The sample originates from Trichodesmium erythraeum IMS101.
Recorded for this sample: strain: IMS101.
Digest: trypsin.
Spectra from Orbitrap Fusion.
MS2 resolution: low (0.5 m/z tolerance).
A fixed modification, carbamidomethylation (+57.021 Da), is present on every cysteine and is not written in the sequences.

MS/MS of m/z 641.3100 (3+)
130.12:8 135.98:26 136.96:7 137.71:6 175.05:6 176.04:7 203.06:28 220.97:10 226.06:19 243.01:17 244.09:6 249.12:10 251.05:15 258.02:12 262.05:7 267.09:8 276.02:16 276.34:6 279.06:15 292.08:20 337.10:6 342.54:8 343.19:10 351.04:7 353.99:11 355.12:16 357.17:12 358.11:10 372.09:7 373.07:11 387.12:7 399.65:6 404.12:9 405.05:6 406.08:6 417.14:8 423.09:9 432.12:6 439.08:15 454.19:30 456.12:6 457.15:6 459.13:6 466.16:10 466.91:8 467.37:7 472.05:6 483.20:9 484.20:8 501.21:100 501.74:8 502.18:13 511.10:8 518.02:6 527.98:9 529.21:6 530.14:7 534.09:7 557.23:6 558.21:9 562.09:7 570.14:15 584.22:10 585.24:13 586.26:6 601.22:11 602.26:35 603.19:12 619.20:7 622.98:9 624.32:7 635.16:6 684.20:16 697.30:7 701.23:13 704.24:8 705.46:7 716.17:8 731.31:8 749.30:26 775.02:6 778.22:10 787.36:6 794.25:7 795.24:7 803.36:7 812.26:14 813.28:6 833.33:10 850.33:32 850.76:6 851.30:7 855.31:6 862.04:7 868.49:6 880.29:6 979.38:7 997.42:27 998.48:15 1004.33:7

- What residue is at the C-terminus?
  That is lysine (K).

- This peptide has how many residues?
  A total of 15 residues.

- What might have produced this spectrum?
    FMYQNQIFTFTPQEK, near certain

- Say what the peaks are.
  135.98 immonium Y; 251.05 a2 or y4^2; 276.02 y2; 279.06 b2; 387.12 y3-NH3; 404.12 y3; 454.19 b7-H2O^2; 483.20 y4-H2O; 501.21 y4; 570.14 b4; 584.22 y5-H2O; 585.24 y5-NH3; 586.26 y5-NH3 isotope; 602.26 y5; 603.19 y5 isotope; 684.20 b5; 731.31 y6-H2O; 749.30 y6; 794.25 b6-H2O; 795.24 b6-NH3; 812.26 b6; 833.33 y7-NH3; 850.33 y7; 997.42 y8; 998.48 y8 isotope

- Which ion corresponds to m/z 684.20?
  The m/z 684.20 peak is b5, meaning the first 5 residues (FMYQN), charge 1+.

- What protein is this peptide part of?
  Phycobilisome linker polypeptide (Tery_3909, Q10XT2), residues 196 to 210.

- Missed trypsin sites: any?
  No site was missed.